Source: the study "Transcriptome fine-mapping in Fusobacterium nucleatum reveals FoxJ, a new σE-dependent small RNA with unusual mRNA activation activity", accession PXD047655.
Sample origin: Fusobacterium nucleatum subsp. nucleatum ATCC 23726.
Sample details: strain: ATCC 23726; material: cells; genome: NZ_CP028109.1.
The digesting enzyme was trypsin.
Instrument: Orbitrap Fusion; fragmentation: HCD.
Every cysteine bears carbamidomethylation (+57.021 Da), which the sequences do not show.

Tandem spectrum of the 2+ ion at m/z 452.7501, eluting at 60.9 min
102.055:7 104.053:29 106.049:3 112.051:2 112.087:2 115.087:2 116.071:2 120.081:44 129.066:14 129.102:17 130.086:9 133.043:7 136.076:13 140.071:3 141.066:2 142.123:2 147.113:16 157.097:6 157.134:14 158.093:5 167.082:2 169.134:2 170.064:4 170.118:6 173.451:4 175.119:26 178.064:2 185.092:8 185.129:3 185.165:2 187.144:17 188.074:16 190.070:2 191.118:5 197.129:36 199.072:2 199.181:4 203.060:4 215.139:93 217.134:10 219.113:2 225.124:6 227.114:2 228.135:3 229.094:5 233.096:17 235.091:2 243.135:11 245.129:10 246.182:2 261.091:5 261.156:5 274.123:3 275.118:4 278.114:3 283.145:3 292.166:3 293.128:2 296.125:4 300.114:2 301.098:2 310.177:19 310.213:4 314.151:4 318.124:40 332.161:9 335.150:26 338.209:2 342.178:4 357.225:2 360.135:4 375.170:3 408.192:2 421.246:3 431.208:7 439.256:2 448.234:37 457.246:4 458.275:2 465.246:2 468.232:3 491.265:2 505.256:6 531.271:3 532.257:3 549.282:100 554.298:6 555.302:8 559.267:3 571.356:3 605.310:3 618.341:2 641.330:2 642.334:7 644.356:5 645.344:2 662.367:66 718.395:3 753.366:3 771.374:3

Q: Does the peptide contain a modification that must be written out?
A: No, there is none to report.

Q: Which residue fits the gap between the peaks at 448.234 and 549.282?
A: Subtraction gives 101.048, which matches the residue mass of threonine (T) (101.048).

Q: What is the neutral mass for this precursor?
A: Neutral mass = 2 × (m/z − 1.00728) = 903.486 Da.

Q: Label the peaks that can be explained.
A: y1 +R 175.12, y2 +C 335.15, y3 +I 448.23, y4 +T 549.28, y5 +I 662.37, b2 +EI 243.14, y1-17 158.09, y2-17 318.12, y3-17 431.21, y4-18 531.27, y4-17 532.26, y5-18 644.36, y5-17 645.34, b2-18 225.12, b3-18 338.21, b4-18 439.26, a1 102.06, a2 215.14, int. IC 274.12, int. TIC 375.17, imm(R-17) 112.09, imm(C(cam)) 133.04

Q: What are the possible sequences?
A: EIITICR [0.99]

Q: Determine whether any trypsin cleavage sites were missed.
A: No, none.

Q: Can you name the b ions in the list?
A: b2.

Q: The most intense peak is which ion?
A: At m/z 549.282: y4, corresponding to the last 4 residues (TICR), charge 1+.